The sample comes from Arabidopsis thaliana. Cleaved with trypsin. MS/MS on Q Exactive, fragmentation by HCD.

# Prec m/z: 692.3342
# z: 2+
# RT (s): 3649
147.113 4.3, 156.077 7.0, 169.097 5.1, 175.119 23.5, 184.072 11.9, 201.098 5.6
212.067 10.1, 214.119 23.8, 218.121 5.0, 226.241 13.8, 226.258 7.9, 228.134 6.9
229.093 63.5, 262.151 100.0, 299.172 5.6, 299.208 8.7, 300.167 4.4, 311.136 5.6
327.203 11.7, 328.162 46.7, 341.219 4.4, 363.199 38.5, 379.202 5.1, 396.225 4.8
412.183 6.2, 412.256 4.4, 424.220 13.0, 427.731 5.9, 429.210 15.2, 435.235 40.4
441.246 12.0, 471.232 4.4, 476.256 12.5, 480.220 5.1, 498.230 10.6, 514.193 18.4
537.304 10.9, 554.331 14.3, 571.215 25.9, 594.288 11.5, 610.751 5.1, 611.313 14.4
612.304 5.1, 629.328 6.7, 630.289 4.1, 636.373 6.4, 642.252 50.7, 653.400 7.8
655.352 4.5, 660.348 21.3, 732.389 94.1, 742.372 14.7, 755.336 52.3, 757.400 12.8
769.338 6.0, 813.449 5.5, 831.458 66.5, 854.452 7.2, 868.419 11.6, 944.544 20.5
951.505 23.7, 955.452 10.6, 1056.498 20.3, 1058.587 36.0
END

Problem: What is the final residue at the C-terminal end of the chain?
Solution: Arginine (R).

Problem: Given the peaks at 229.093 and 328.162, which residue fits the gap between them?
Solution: Peak-to-peak difference 99.069; matches valine (V), residue mass 99.068.

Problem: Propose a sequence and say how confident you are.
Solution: NNVTSIIAGC[Trioxidation]TSR (prob. 90%)

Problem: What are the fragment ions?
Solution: 262.151 y2, 229.093 b2, 755.336 y7, 642.252 y6, 328.162 b3, 363.199 y3, 571.215 y5, 214.119 internal NV, 175.119 y1, 1056.498 y10, 514.193 y4, 429.210 b4, 611.313 b6-18, 868.419 y8, 498.230 b5-18, 955.452 y9, 212.067 b2-17, 629.328 b6, 412.183 b4-17, 201.098 a2, 311.136 b3-17, 813.449 b8, 612.304 b6-17, 300.167 a3